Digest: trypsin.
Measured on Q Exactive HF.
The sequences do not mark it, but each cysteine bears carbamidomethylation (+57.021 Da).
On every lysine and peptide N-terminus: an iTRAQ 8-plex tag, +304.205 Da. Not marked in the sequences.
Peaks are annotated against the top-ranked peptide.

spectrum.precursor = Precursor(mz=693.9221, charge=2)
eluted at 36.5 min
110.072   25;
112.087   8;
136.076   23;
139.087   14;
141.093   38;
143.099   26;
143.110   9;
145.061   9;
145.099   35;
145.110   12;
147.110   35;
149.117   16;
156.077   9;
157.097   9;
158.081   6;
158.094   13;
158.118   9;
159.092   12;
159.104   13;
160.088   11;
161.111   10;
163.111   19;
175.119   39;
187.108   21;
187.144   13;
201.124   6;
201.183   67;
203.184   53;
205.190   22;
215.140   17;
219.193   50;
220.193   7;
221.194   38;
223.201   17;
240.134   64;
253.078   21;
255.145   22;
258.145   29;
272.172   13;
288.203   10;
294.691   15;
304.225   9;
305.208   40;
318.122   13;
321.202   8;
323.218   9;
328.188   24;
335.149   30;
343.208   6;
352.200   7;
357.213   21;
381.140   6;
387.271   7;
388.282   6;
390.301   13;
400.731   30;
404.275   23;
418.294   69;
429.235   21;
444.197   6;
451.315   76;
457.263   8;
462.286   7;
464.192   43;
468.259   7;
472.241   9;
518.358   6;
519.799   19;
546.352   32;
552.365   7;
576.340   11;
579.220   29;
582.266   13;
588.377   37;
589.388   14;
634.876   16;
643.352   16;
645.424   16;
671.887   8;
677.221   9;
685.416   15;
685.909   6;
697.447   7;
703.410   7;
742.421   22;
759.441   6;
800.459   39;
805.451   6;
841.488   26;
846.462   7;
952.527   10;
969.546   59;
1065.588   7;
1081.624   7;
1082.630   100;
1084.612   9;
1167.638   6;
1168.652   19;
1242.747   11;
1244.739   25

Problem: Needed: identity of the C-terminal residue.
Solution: R = arginine.

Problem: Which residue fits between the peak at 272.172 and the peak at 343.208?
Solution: The gap amounts to 71.036; the matching residue is alanine (A) at residue mass 71.037.

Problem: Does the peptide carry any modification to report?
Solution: No modification to report.

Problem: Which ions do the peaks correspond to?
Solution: 175.119 y1; 272.172 y2; 343.208 y3; 643.352 y6; 742.421 y7; 841.488 y8; 969.546 y9; 418.294 b1; 546.352 b2; 645.424 b3; 158.094 y1-NH3; 255.145 y2-NH3; 952.527 y9-NH3; 390.301 a1; 518.358 a2; 685.416 precursor-NH3++; 112.087 imm(R-NH3)

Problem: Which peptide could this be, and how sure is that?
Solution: LQVVSVNAPR
Confidence: 0.99

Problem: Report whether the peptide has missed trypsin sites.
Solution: Zero missed sites.

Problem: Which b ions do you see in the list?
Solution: b1, b2 and b3.

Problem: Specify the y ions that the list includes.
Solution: y1, y2, y3, y6, y7, y8 and y9.